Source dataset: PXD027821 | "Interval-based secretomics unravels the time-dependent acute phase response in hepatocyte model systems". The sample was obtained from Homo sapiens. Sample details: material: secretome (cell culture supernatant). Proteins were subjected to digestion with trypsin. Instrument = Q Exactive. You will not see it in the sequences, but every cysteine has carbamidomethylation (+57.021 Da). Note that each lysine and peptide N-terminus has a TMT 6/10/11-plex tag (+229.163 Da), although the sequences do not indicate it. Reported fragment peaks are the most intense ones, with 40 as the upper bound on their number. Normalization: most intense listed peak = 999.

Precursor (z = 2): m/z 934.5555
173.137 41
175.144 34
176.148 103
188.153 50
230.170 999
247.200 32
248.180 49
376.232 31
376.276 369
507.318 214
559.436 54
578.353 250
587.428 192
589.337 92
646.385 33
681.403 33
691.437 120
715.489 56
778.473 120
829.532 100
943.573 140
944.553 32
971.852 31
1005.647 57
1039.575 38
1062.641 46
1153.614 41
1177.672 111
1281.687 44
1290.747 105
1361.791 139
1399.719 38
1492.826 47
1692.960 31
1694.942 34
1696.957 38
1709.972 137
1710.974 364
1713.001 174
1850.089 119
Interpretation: KQNNFSLAMK
Probability correct: 99%
Modified residues: only the fixed ones; Formula: C75[13C]12H145N18[15N]3O21S; Calculated mass: 1867.0958 Da; Precursor error: +0.3 ppm; Matched intensity: 69%; Backbone bonds with an ion: 9 of 9; Protein's organism: Homo sapiens; Precursor neutral mass: 1867.096 Da; Residues whose order the peaks leave open: none
Assigned peaks: y1 at 376.276, y2 at 507.318, y3 at 578.353, y4 at 691.437, y5 at 778.473, y7 at 1039.575, y8 at 1153.614, y9 at 1281.687, b1 at 587.428, b2 at 715.489, b3 at 829.532, b4 at 943.573, b6 at 1177.672, b6^2+ at 589.337, b7 at 1290.747, b8 at 1361.791, b8^2+ at 681.403, b9 at 1492.826, a1 at 559.436, cleaved tag at 230.170